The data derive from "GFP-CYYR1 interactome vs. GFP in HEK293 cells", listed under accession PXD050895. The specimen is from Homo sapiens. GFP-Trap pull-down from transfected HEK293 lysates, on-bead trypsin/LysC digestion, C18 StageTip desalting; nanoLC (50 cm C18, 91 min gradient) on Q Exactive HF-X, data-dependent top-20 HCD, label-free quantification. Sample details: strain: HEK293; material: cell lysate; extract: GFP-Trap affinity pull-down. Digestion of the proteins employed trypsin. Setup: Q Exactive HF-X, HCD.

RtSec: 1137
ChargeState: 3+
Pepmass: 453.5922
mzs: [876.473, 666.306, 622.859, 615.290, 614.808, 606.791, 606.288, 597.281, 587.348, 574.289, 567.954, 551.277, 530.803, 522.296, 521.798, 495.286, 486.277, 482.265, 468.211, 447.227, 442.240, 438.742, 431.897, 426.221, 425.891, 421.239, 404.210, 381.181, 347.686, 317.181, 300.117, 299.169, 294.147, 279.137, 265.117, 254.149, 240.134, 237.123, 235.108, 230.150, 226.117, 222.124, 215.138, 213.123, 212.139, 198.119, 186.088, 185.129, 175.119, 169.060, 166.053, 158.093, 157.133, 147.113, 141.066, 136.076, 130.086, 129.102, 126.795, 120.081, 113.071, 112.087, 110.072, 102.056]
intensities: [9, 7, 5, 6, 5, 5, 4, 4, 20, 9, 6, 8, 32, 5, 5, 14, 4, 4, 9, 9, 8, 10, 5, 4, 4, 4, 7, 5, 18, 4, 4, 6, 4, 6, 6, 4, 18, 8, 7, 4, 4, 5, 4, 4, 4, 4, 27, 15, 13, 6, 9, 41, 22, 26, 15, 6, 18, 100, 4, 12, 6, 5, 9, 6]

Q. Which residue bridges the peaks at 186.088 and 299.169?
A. The two peaks differ by 113.081; this matches leucine or isoleucine (L/I), residue mass 113.084.

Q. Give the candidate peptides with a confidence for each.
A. NAIAITNKEKEK
Probability correct: 0.99
Runners-up: none found

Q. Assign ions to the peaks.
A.
- imm. E, 102.056
- y1-H2O+, 129.102
- y1-NH3+, 130.086
- y1+, 147.113
- a2+, 158.093
- b2-NH3+, 169.060
- b2+, 186.088
- b3+, 299.169
- y7++, 438.742
- y8-H2O++, 486.277
- y8++, 495.286
- y9-H2O++, 521.798
- y9-NH3++, 522.296
- y9++, 530.803
- y10++, 587.348
- y11++, 622.859
- y7+, 876.473